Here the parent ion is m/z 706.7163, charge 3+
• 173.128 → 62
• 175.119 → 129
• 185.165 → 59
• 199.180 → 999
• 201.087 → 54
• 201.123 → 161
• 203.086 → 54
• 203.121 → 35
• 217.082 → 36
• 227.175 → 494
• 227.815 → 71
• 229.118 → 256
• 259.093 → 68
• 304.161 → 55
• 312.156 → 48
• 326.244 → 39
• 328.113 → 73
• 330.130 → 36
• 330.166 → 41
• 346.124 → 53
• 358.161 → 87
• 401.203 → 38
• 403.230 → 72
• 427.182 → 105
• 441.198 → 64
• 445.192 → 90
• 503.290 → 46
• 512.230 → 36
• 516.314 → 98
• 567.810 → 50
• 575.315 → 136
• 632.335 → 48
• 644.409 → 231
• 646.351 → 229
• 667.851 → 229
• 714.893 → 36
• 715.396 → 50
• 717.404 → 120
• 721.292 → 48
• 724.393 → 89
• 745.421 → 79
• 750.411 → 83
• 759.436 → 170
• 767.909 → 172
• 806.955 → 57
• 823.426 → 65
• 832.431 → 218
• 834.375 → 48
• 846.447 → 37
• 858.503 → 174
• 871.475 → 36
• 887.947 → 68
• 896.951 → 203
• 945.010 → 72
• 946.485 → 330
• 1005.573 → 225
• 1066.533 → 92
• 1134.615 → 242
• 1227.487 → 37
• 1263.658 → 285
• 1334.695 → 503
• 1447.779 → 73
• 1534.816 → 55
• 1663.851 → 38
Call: LIVEESIAEEFVDKLVER
ID confidence: 99%
Chemical formula: C95H156N22O32; Theoretical neutral mass: 2117.1256 Da; Intensity explained: 80%; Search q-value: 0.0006; Residues the ladder does not order: none
Matched peaks:
mz,ion
173.128,internal SI-CO
175.119,y1+
199.180,a2+
201.087,internal AE
201.123,internal SI
217.082,internal ES
227.175,b2+
229.118,internal VE
259.093,internal EE
304.161,y2+
312.156,internal ESI-H2O
326.244,b3+
328.113,internal EES-H2O
330.130,internal AEE
330.166,internal ESI
346.124,internal EES
358.161,internal VEE
401.203,internal ESIA
403.230,y3+
445.192,internal VEES
503.290,y8++
516.314,y4+
567.810,y9++
632.335,y10++
644.409,y5+
667.851,y11++
724.393,y12++
759.436,y6+
767.909,y13++
823.426,y14-H2O++
832.431,y14++
858.503,y7+
887.947,y15-H2O++
896.951,y15++
946.485,y16++
1005.573,y8+
1134.615,y9+
1263.658,y10+
1334.695,y11+
1447.779,y12+
1534.816,y13+
1663.851,y14+
Likely co-fragmented peptide: M(+15.99)IVMDDIYDDFVAGITER, 3+, precursor 706.99. Ions: y5+ 575.315, y6+ 646.351, b6+ 721.292, y7+ 745.421, b7+ 834.375, b10+ 1227.487

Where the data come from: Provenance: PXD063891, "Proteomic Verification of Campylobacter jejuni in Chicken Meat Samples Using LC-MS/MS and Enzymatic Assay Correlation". Recorded for this sample: material: bacterial colonies isolated from retail chicken meat; medium: selective agar, microaerobic, 37 °C; extract: whole-cell lysate, in-gel trypsin digest. Digested with trypsin. Spectrometer: Orbitrap Exploris 240.